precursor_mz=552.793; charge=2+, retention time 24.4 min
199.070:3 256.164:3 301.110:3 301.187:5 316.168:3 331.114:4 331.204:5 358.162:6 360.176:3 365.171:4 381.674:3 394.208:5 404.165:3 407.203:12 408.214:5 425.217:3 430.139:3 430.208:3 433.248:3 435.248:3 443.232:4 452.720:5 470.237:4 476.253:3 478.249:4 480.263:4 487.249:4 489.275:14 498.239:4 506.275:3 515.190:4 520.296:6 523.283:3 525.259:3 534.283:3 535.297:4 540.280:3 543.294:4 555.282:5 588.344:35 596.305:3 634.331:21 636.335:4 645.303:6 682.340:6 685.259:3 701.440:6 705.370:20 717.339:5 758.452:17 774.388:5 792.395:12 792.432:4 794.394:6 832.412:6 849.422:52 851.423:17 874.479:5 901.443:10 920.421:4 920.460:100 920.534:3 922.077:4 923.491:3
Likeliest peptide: AIAGSANIMTR
Estimated probability: 99%
Cleavages seen: 7 of 10; Species: Caulobacter vibrioides; Measured neutral mass: 1103.571 Da; Residues the ladder does not order: A1-I2, M9-R11
Marked peaks: 920.460 (y9), 849.422 (y8), 634.331 (y5), 705.370 (y6), 792.395 (y7), 407.203 (y3), 520.296 (y4), 774.388 (y7-H2O), 425.217 (y8(2+)), 256.164 (b3), 430.208 (ANIM internal)

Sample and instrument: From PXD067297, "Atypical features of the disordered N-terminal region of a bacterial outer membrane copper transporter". Sample: Caulobacter vibrioides NA1000. The digesting enzyme was trypsin. Acquisition instrument: timsTOF Pro.